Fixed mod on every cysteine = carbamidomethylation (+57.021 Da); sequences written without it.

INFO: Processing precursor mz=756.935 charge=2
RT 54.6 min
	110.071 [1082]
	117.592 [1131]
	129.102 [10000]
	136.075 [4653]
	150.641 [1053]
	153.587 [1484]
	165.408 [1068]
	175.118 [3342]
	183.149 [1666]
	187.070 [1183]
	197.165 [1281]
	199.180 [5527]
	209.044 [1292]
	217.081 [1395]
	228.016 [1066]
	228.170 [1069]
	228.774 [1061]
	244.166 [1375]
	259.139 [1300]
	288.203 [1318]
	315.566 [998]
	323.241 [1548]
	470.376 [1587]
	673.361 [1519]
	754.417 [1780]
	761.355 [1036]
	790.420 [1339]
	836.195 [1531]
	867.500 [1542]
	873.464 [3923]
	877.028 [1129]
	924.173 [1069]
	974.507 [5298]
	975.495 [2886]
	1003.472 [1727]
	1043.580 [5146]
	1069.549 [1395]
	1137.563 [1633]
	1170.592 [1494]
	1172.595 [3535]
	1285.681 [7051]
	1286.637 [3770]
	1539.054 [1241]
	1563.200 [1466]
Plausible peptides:
- KVLEGITVEQLAGR - fairly confident
Mods: none; Share of listed intensity explained: 19%; Backbone bonds with an ion: 5 of 13; Protein match: Putative HTH-type transcriptional regulator, rrf2 family (NITMOv2_0333, A0A0K2G719)
Marked peaks:
- y1, 175.118
- b2, 228.170
- b3-H2O, 323.241
- y6, 673.361
- y7-H2O, 754.417
- y8, 873.464
- y10, 1043.580

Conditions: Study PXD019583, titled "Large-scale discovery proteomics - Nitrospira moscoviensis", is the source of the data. Species: Nitrospira moscoviensis. Sample details: run type: fraction series; strain: M-1; genome: NZ_CP011801.1; material: cells; medium: NOB mineral salts medium with nitrite; setting: membrane bioreactor, steady state; extract: soluble protein fraction, high pH reversed-phase fractionated; fraction: high pH fraction 5. The sample was digested using trypsin. Measured on Q Exactive.